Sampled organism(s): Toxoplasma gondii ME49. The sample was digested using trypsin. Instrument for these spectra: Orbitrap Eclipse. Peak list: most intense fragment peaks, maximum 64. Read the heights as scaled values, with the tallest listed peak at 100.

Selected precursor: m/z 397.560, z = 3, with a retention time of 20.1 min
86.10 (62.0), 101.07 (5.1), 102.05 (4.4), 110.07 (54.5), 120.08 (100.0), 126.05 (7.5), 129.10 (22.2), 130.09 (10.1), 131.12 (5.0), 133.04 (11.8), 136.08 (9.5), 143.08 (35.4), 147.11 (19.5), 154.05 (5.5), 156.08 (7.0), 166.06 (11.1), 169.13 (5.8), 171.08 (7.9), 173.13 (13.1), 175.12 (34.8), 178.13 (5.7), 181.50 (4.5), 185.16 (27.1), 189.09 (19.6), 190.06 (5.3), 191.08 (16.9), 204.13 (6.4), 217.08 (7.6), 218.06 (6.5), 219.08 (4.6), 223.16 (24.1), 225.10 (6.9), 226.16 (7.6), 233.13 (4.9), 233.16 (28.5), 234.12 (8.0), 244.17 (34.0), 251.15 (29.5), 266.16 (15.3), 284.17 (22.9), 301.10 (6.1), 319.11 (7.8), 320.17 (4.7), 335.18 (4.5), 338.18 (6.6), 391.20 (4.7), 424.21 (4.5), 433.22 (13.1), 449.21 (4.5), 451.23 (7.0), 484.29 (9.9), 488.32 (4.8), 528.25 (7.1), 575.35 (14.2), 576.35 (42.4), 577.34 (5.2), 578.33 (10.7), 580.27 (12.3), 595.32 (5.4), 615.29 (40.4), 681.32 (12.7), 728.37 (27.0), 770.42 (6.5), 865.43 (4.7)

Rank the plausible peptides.
LVIHISHTDR, probability 99%

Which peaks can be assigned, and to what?
86.10: immonium L/I, 110.07: immonium H, 175.12: y1, 185.16: a2, 338.18: int HIS, 391.20: y3, 424.21: y7-H2O++, 433.22: y7++, 528.25: y4, 615.29: y5, 728.37: y6, 865.43: y7

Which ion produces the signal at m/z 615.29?
The ion observed at m/z 615.29 is y5. It represents the last 5 residues (SHTDR), charge 1+.

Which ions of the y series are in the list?
y1, y3, y4, y5, y6 and y7.

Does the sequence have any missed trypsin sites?
None were missed.

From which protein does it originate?
Uncharacterized protein (TGME49_257300, S8GBP5), residues 543 to 552.